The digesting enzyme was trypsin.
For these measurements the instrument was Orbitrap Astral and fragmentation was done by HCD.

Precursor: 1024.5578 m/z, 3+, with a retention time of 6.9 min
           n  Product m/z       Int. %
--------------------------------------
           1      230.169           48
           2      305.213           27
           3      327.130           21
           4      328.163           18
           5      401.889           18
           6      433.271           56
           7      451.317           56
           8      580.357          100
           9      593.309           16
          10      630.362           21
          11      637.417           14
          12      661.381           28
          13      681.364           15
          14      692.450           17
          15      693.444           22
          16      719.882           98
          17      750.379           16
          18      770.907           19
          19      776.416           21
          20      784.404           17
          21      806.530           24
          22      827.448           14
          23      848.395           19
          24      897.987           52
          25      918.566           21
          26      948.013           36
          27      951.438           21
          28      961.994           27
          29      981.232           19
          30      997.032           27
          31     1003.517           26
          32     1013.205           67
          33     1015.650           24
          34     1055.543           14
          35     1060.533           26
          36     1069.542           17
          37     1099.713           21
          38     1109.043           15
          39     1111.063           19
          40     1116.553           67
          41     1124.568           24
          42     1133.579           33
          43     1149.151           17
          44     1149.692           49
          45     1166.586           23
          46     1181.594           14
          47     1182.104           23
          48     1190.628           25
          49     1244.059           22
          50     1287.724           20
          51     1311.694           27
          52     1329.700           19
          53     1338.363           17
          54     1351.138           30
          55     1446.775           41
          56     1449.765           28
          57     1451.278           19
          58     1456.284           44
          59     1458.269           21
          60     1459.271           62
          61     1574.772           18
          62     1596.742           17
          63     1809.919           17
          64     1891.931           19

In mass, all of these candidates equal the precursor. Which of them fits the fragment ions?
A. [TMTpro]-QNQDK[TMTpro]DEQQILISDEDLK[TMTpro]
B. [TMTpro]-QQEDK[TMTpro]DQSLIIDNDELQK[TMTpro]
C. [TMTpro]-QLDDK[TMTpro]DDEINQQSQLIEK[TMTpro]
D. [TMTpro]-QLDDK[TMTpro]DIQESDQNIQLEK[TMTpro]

Answer: C

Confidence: very high
Peaks accounted for: {"y1": 451.317, "y2": 580.357, "y3": 693.444, "y4": 806.530, "y7": 1149.692, "b1": 433.271, "b3": 661.381, "b4": 776.416, "b7^2": 719.882, "b8^2": 784.404, "b11^2": 961.994, "b13^2": 1069.542, "b14^2": 1133.579, "y8-H2O^2": 630.362, "y17-NH3^2": 1311.694, "b13-H2O^2": 1060.533, "b14-H2O^2": 1124.568, "b15-NH3^2": 1181.594, "cleaved tag": 305.213, "b15-NH3^2 M+1": 1182.104}